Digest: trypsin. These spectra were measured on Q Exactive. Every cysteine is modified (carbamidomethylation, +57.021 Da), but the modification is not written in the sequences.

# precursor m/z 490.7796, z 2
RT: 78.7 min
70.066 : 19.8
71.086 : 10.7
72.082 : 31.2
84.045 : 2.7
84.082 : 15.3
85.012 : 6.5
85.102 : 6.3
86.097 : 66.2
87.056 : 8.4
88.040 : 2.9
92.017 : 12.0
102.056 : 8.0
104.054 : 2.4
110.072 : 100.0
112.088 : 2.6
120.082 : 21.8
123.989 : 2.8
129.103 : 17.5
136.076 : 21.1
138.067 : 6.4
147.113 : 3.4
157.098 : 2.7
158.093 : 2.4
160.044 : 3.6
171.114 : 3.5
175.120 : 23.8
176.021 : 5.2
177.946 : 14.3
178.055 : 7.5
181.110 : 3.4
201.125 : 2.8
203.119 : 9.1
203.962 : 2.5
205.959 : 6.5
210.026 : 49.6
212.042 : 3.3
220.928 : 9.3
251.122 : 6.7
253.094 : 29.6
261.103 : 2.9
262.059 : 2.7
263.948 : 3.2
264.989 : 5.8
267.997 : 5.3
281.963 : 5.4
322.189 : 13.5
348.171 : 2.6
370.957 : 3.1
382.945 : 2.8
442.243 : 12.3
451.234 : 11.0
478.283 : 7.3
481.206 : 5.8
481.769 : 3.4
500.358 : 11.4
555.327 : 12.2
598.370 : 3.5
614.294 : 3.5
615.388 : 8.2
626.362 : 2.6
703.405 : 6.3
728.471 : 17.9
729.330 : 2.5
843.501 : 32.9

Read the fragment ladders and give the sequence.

Neutral precursor mass: 979.545 Da, from m/z 490.7796 at charge 2+.

y series (read from the C-terminus; start 19.018, water plus a proton):
y1 175.120: +156.102 = R
y 500.358: +325.238 = a gap, left open
y 615.388: +115.030 = D
y 728.471: +113.083 = L/I
y 843.501: +115.030 = D
The whole peptide (MH+) lies 137.05 above the last y ion, matching H

b ladder as read from the N-terminus, with a proton (1.007) as the base:
b2 253.094: +252.087 = a gap that may be D + H (this step gives no order)
b4 481.206: +228.112 = a gap that may be D + L/I, or E + V, or M + P (this step gives no order)

Sequence with mass gaps: HDLD{325.238}R. Mass does not tell L from I, so L stands for either.

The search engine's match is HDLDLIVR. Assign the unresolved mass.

325.238: LIV, 325.237 by calculation
The peptide's calculated mass is 979.545 Da.

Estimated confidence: 98%
Interpreted peaks:
immonium V 72.082
immonium L/I 86.097
immonium D 88.040
immonium H 110.072
immonium R-NH3 112.088
y1-NH3 158.093
y1 175.120
b2 253.094
b3-H2O 348.171
b4 481.206
y4 500.358
y5 615.388
y6 728.471
y7 843.501